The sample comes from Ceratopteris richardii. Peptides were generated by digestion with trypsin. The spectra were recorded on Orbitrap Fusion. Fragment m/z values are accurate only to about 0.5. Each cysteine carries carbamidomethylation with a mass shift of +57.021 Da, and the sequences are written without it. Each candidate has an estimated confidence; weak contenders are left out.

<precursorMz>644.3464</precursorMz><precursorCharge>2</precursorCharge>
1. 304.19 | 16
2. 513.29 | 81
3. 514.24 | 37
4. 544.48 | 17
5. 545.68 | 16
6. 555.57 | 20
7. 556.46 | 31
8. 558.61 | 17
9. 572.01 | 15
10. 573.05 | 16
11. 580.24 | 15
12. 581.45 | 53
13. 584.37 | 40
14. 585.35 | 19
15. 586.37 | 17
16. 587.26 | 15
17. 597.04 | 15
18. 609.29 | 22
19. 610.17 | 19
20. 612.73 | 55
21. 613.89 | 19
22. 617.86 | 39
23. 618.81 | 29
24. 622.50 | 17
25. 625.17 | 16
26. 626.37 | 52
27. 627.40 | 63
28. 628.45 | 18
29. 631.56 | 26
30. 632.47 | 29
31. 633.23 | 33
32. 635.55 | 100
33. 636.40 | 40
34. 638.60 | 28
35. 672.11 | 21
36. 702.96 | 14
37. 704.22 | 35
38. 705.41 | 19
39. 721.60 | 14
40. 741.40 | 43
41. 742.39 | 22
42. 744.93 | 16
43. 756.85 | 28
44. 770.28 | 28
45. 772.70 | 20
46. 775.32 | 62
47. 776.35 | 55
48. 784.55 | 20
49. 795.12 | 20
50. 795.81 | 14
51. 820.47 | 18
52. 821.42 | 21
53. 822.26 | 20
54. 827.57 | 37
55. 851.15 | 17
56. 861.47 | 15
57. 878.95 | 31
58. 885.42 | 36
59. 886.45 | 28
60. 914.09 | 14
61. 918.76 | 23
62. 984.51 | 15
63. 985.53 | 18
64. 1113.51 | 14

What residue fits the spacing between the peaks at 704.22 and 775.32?
The interval measures 71.10 and matches alanine (A), residue mass 71.04.

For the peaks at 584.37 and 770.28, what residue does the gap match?
The spacing of 185.91 matches tryptophan (W), whose residue mass is 186.08.

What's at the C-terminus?
Arginine (R)

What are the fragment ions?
[(304.19, "b3"), (513.29, "y4"), (514.24, "y4 isotope"), (584.37, "y5"), (585.35, "y5 isotope"), (635.55, "precursor-H2O++"), (704.22, "b6"), (705.41, "b6 isotope"), (770.28, "y6"), (775.32, "b7"), (885.42, "y7"), (984.51, "y8"), (1113.51, "b10")]

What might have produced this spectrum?
GFVVDWAPQLR - very high

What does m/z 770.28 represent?
Identity of m/z 770.28: y6 - the last 6 residues (WAPQLR), charge 1+.

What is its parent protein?
Glycosyltransferase (KP509_05G014400, A0A8T2UP05), residues 350 to 360 (shared; other genes: 3).